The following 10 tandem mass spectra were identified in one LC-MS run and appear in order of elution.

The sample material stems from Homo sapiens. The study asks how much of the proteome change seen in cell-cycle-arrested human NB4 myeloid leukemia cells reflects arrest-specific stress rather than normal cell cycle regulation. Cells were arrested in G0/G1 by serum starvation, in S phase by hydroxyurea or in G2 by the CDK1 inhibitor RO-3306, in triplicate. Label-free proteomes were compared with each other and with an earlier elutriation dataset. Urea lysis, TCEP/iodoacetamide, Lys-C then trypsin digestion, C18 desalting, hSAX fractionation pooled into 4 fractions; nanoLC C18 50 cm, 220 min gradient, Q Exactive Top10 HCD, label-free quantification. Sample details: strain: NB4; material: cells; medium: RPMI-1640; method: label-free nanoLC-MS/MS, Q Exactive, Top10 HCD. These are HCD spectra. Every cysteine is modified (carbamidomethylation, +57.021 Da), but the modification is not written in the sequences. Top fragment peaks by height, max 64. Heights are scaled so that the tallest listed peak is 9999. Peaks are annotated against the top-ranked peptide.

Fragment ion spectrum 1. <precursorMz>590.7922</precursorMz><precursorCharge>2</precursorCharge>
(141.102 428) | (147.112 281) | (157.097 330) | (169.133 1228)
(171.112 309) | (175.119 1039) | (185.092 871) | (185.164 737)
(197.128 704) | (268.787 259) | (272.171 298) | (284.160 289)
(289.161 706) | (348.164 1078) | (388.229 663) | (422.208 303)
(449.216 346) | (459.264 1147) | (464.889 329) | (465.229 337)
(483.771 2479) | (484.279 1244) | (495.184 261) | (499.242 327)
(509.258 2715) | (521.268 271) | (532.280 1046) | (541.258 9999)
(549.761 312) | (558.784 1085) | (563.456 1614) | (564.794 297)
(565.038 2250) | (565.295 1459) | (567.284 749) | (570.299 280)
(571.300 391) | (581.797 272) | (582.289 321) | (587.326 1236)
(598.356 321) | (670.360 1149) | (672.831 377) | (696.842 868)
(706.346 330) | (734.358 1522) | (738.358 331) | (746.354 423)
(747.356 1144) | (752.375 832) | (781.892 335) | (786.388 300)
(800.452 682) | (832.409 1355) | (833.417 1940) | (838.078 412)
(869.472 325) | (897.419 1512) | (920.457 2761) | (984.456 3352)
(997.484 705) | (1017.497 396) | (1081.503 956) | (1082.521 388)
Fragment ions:
| m/z | ion |
|---|---|
| 175.119 | y1 +R |
| 289.161 | y2 +N |
| 388.229 | y3 +V |
| 459.264 | y4 +A |
| 587.326 | y5 +Q |
| 734.358 | y6 +M[Oxidation] |
| 897.419 | y7 +Y |
| 449.216 | y7++ |
| 984.456 | y8 +S |
| 1081.503 | y9 +P |
| 541.258 | y9++ |
| 197.128 | b2 +VP |
| 284.160 | b3 +S |
| 570.299 | y5-NH3 |
| 670.360 | y6-CH4SO |
| 920.457 | y8-CH4SO |
| 509.258 | y9-CH4SO++ |
| 169.133 | a2 |
| 157.097 | int(PS-CO) |
| 171.112 | int(AV) |
| 185.092 | int(PS) |
Suggested sequence: VPSYM[Oxidation]QAVNR (prob. 0.99)

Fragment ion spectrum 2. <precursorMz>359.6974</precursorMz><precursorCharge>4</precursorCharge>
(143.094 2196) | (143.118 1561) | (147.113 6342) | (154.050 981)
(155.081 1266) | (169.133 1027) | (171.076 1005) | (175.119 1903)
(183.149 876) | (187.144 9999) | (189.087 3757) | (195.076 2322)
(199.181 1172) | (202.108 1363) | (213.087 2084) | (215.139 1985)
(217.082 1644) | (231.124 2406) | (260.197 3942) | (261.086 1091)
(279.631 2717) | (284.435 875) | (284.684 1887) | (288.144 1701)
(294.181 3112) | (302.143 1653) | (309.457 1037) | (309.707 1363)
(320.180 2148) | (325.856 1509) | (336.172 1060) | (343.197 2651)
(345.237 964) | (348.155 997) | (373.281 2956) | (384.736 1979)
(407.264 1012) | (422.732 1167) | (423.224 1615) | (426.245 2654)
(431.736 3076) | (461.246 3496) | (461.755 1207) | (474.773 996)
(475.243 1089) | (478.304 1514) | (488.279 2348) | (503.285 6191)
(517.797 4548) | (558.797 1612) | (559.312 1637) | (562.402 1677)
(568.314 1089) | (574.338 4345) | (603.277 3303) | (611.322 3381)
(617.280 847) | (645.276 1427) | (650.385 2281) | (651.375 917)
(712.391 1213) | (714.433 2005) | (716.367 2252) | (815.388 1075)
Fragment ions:
| m/z | ion |
|---|---|
| 147.113 | y1 +K |
| 294.181 | y2 +F |
| 407.264 | y3 +L |
| 478.304 | y4 +A |
| 714.433 | y6 +HV |
| 426.245 | y7++ +H |
| 474.773 | y8++ +P |
| 503.285 | y9++ +G |
| 611.322 | y11++ +SE |
| 215.139 | b2 +TL |
| 558.797 | y10-H2O++ |
| 187.144 | a2 |
Suggested sequence: TLSEGPHHVALFK (prob. 0.99)

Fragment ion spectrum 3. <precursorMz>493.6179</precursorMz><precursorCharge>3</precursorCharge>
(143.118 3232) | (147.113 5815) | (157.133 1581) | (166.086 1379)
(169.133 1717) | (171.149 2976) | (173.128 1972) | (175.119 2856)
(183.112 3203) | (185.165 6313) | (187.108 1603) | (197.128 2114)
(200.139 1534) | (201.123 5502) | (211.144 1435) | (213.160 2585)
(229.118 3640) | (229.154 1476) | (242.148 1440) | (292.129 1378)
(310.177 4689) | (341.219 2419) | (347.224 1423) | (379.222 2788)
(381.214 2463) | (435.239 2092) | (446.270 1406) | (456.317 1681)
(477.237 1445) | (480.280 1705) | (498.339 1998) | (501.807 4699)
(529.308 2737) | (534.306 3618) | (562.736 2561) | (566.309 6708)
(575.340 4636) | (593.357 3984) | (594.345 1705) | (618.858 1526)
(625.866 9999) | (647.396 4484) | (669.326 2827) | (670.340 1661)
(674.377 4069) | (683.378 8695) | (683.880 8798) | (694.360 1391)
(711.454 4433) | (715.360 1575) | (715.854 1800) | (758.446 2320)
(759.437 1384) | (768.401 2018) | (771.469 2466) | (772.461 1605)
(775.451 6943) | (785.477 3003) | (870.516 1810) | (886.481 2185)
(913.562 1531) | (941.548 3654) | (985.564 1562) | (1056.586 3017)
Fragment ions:
| m/z | ion |
|---|---|
| 147.113 | y1 +K |
| 310.177 | y2 +Y |
| 381.214 | y3 +A |
| 480.280 | y4 +V |
| 593.357 | y5 +I |
| 501.807 | y9++ |
| 575.340 | y10++ +F |
| 625.866 | y11++ +T |
| 683.378 | y12++ +D |
| 229.118 | b2 +LD |
| 477.237 | b4 +TF |
| 886.481 | b8 |
| 772.461 | y7-NH3 |
| 674.377 | y12-H2O++ |
| 201.123 | a2 |
| 683.880 | y12++ M+1 |
Suggested sequence: LDTFGRPVIVAYK (prob. 0.99)

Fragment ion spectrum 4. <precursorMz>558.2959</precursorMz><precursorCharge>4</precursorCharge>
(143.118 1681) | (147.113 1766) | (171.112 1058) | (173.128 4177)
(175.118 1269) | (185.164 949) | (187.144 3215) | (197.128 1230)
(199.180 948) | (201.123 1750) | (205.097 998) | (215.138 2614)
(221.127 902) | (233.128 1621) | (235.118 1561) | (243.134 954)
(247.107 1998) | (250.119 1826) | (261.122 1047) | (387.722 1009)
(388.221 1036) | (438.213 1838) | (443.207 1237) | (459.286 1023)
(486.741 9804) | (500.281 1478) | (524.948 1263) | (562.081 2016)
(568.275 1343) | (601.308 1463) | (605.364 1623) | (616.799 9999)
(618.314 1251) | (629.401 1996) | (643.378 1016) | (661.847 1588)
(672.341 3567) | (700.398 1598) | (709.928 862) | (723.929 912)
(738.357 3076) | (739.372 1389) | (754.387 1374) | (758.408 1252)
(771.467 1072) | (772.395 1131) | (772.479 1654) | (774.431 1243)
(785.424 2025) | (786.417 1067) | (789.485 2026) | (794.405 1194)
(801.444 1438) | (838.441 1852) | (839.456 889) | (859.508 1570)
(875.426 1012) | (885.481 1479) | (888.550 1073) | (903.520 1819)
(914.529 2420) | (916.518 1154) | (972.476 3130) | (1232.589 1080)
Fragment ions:
| m/z | ion |
|---|---|
| 175.118 | y1 +R |
| 601.308 | y5 |
| 738.357 | y6 +H |
| 875.426 | y7 +H |
| 438.213 | y7++ |
| 972.476 | y8 +P |
| 486.741 | y8++ |
| 568.275 | y9++ +Y |
| 1232.589 | y10 +P |
| 616.799 | y10++ |
| 758.408 | y13++ +GLI |
| 215.138 | b2 +TL |
| 772.395 | b8 |
| 885.481 | b9 +L |
| 197.128 | b2-H2O |
| 754.387 | b8-H2O |
| 187.144 | a2 |
Suggested sequence: TLLGVCAGLIPYPHHNQSPR (prob. 0.99)

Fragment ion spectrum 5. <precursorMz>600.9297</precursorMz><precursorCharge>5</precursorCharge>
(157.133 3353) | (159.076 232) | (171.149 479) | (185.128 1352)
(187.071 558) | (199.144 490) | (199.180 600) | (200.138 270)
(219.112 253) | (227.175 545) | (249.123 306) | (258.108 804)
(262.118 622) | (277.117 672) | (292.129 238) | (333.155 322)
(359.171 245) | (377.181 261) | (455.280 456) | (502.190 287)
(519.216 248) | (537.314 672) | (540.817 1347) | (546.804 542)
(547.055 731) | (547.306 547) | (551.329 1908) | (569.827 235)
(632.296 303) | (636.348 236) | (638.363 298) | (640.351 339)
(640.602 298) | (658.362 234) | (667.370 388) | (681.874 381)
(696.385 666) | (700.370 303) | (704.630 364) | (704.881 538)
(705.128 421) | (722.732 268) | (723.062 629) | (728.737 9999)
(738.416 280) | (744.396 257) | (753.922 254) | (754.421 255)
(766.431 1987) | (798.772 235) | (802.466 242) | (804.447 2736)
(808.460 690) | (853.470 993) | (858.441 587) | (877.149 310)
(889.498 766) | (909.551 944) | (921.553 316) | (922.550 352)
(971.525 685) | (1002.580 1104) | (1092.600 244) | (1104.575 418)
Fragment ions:
| m/z | ion |
|---|---|
| 540.817 | y10++ |
| 753.922 | y14++ |
| 638.363 | y17+++ +HLR |
| 667.370 | y18+++ +S |
| 696.385 | y19+++ +S |
| 1092.600 | y20++ +P |
| 728.737 | y20+++ |
| 766.431 | y21+++ +L |
| 804.447 | y22+++ +N |
| 853.470 | y23+++ +F |
| 877.149 | y24+++ +A |
| 185.128 | b2 +AI |
| 157.133 | a2 |
| 159.076 | int(AD-CO) |
| 187.071 | int(AD) |
| 219.112 | int(AF) |
| 258.108 | int(ADA) |
| 262.118 | int(FN) |
| 333.155 | int(AFN) |
| 754.421 | y14++ M+1 |
Suggested sequence: AIADAFNLPSSHLRPITDSPVLGAQRPR isolated at M+1 (prob. 0.90)

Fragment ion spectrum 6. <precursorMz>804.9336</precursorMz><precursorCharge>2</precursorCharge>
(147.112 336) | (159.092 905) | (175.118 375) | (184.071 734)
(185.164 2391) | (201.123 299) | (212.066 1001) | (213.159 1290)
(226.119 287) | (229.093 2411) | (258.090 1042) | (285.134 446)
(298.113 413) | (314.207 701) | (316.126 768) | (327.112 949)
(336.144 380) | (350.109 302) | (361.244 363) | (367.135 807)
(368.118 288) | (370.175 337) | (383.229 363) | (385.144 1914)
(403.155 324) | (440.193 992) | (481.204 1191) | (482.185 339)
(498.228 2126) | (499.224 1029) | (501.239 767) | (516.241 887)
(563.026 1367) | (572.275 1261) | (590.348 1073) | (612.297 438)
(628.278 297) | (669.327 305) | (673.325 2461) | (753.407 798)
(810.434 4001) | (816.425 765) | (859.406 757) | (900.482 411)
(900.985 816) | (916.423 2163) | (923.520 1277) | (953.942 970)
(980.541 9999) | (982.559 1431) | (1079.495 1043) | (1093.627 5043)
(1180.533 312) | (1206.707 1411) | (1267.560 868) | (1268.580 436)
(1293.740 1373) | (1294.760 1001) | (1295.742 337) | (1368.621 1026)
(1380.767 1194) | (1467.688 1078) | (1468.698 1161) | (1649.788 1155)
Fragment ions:
| m/z | ion |
|---|---|
| 147.112 | y1 +K |
| 361.244 | y3 +TL |
| 590.348 | y5 +TQ |
| 753.407 | y6 +Y |
| 810.434 | y7 +G |
| 923.520 | y8 +L |
| 980.541 | y9 +G |
| 1093.627 | y10 +I |
| 1206.707 | y11 +L |
| 1293.740 | y12 +S |
| 1380.767 | y13 +S |
| 229.093 | b2 +NN |
| 316.126 | b3 +S |
| 403.155 | b4 +S |
| 516.241 | b5 +L |
| 212.066 | b2-NH3 |
| 298.113 | b3-H2O |
| 385.144 | b4-H2O |
| 498.228 | b5-H2O |
| 612.297 | b6-NH3 |
| 201.123 | int(SL) |
| 314.207 | int(SLI) |
Suggested sequence: NNSSLIGLGYTQTLK (prob. 0.99)

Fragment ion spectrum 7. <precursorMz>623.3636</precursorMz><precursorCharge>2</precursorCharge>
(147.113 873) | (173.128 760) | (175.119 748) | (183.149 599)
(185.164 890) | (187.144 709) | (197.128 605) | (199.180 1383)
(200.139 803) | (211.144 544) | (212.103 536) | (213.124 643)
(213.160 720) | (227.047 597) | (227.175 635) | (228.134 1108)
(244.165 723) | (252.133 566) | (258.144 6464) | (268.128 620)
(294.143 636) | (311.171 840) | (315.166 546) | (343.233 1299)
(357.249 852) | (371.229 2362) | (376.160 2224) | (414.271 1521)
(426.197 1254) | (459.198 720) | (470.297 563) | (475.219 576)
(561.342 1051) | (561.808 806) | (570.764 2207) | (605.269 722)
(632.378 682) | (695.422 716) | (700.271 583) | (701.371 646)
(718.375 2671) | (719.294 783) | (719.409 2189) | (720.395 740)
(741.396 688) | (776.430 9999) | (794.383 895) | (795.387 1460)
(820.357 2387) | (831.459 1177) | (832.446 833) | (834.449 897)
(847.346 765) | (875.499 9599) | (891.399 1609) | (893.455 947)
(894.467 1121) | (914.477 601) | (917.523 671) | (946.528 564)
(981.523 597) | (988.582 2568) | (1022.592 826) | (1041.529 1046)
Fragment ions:
| m/z | ion |
|---|---|
| 147.113 | y1 +K |
| 357.249 | y3 +PI |
| 414.271 | y4 +G |
| 561.342 | y5 +F |
| 632.378 | y6 +A |
| 719.409 | y7 +S |
| 776.430 | y8 +G |
| 875.499 | y9 +V |
| 988.582 | y10 +I |
| 258.144 | b3 +SGL |
| 371.229 | b4 +I |
| 470.297 | b5 +V |
| 343.233 | a4 |
| 183.149 | int(PI-CO) |
| 185.164 | int(IV-CO) |
| 199.180 | int(LI-CO) |
| 211.144 | int(PI) |
| 213.160 | int(IV) |
| 227.175 | int(LI) |
| 315.166 | int(VGSA) |
Suggested sequence: SGLIVGSAFGPIK (prob. 0.99)

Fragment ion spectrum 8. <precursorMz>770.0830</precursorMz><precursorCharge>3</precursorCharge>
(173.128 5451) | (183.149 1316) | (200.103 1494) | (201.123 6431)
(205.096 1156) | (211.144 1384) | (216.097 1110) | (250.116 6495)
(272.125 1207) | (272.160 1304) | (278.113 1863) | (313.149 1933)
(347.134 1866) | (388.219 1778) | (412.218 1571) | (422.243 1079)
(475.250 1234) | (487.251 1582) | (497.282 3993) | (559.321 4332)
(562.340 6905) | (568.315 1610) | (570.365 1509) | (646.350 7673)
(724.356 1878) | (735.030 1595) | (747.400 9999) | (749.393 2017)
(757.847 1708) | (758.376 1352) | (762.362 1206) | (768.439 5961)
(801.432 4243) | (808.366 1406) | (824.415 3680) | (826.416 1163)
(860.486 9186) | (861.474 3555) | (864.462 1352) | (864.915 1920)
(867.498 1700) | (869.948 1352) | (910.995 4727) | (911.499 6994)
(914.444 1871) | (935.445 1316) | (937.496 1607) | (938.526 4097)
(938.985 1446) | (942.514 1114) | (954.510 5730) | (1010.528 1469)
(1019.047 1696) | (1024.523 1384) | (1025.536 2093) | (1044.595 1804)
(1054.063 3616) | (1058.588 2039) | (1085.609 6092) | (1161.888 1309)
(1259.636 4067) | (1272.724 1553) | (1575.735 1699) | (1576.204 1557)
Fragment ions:
| m/z | ion |
|---|---|
| 559.321 | y5 |
| 646.350 | y6 +S |
| 747.400 | y7 +T |
| 860.486 | y8 +L |
| 1044.595 | y10 +AI |
| 1272.724 | y12 +LD |
| 910.995 | y18++ |
| 954.510 | y19++ +S |
| 1054.063 | y21++ +AQ |
| 201.123 | b2 +SL |
| 272.160 | b3 +A |
| 487.251 | b5 +QS |
| 173.128 | a2 |
| 216.097 | int(AGS) |
| 272.125 | int(SPS) |
| 313.149 | int(QSP) |
| 911.499 | y18++ M+1 |
Suggested sequence: SLAQSPAGSHVLDAILTSPSVTR isolated at M+1 (prob. 0.90)

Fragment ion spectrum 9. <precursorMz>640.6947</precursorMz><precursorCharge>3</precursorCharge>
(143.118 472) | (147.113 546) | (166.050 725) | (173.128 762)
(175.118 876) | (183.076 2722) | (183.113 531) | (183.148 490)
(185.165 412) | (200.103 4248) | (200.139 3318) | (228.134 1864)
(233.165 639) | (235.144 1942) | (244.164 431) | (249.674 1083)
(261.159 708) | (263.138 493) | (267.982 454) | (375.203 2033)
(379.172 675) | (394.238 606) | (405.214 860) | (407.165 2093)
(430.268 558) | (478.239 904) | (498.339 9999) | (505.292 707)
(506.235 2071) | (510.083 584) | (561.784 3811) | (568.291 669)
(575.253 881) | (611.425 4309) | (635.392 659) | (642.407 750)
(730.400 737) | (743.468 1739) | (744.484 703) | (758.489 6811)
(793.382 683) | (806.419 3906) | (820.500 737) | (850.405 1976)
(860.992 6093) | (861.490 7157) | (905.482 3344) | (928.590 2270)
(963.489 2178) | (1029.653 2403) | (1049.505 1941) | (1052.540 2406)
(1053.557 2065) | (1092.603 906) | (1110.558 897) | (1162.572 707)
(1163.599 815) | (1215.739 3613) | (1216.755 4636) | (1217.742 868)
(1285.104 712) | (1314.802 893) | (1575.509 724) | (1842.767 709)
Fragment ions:
| m/z | ion |
|---|---|
| 175.118 | y1 +R |
| 498.339 | y4 +PIL |
| 249.674 | y4++ |
| 611.425 | y5 +L |
| 758.489 | y6 +F |
| 928.590 | y8 +GI |
| 1029.653 | y9 +T |
| 1215.739 | y11 +SV |
| 1314.802 | y12 +V |
| 860.992 | y16++ |
| 200.103 | b2 +AQ |
| 1049.505 | b11 |
| 1162.572 | b12 +I |
| 183.076 | b2-NH3 |
| 233.165 | int(IF-CO) |
| 261.159 | int(IF) |
| 407.165 | int(PGDH) |
| 506.235 | int(PGDHV) |
| 861.490 | y16++ M+1 |
Suggested sequence: AQPGDHVSVTGIFLPILR (prob. 0.99)

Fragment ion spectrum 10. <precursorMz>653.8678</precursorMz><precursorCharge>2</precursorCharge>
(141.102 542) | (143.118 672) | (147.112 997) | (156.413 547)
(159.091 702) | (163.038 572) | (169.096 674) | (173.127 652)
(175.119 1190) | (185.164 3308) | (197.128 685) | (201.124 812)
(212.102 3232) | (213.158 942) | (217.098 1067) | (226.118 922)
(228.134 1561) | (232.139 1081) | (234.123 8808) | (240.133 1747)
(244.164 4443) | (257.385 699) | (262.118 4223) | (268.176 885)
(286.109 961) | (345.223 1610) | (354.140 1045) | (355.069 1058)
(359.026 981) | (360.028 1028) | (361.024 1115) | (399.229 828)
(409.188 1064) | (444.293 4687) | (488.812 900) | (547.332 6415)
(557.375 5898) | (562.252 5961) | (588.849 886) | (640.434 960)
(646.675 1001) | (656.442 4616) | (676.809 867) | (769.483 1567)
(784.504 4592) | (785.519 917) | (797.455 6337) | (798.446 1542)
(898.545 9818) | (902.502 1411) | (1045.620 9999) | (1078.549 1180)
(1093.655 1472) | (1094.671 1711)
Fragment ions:
| m/z | ion |
|---|---|
| 175.119 | y1 +R |
| 232.139 | y2 +G |
| 345.223 | y3 +L |
| 444.293 | y4 +V |
| 557.375 | y5 +L |
| 656.442 | y6 +V |
| 784.504 | y7 +Q |
| 898.545 | y8 +N |
| 1045.620 | y9 +F |
| 262.118 | b2 +NF |
| 409.188 | b3 +F |
| 234.123 | a2 |
| 185.164 | int(VL-CO) |
| 213.158 | int(VL) |
| 228.134 | int(QV) |
Suggested sequence: NFFNQVLVLGR (prob. 0.99)